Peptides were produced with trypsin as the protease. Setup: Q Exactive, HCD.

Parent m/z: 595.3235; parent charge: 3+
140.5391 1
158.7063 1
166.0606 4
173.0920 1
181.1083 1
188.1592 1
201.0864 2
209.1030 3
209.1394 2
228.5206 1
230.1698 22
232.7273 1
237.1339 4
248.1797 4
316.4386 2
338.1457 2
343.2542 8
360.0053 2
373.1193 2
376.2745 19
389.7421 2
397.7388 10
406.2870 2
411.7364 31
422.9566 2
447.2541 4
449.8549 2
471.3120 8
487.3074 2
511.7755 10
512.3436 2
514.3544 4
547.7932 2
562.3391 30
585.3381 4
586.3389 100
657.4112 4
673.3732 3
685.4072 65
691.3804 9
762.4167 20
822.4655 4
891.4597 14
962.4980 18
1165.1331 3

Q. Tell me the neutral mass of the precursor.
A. Evaluating 3 × (m/z − 1.00728) gives 1782.949 Da.

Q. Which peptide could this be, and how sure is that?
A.
1) [TMT6plex]-LQDVHAEAEGEK[TMT6plex] (99%)

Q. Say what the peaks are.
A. 173.0920 int. AE-CO; 181.1083 int. HA-CO; 201.0864 int. AE; 209.1030 int. HA; 209.1394 int. VH-CO; 230.1698 cleaved tag; 237.1339 int. VH; 338.1457 int. HAE; 343.2542 b1; 376.2745 y1; 411.7364 b5++; 447.2541 b6++; 471.3120 b2; 487.3074 y2-H2O; 511.7755 b7++; 562.3391 y3; 586.3389 b3; 657.4112 a4; 673.3732 y4-H2O; 685.4072 b4; 691.3804 y4; 762.4167 y5; 822.4655 b5; 891.4597 y6; 962.4980 y7